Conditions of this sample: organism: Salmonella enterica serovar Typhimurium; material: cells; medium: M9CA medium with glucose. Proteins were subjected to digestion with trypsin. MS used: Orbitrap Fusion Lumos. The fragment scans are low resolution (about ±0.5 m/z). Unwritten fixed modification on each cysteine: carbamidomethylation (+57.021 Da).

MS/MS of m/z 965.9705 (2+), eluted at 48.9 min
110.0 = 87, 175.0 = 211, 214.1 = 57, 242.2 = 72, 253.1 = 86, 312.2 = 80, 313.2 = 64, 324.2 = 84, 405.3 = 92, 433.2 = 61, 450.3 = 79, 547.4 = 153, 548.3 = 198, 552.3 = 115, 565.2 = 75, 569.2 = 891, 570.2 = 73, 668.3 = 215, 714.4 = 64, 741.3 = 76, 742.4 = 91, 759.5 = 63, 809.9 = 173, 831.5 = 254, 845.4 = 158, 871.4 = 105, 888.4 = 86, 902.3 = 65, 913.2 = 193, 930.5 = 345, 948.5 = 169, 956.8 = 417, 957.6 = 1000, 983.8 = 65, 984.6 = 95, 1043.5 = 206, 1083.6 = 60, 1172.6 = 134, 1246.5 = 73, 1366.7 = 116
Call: QLAHDGHELVYVPCHR
Confidence: about even
Alternatives: QLAHDGHEIVYVPCHR (about even)
Mass alone cannot separate the I and L versions.
Fragment assignments under the best match:
m/z 175.0: y1
m/z 312.2: y2
m/z 569.2: y4
m/z 668.3: y5
m/z 831.5: y6
m/z 930.5: y7
m/z 1043.5: y8
m/z 1172.6: y9
m/z 1366.7: y11
m/z 809.9: y13²⁺
m/z 845.4: y14²⁺
m/z 902.3: y15²⁺
m/z 242.2: b2
m/z 313.2: b3
m/z 450.3: b4
m/z 565.2: b5
m/z 759.5: b7
m/z 888.4: b8
m/z 552.3: y4-NH3
m/z 433.2: b4-NH3
m/z 547.4: b5-H2O
m/z 548.3: b5-NH3
m/z 742.4: b7-NH3
m/z 871.4: b8-NH3
m/z 984.6: b9-NH3
m/z 1083.6: b10-NH3
m/z 1246.5: b11-NH3
m/z 214.1: a2
m/z 956.8: p-H2O²⁺
m/z 110.0: immonium H
m/z 570.2: y4 isotope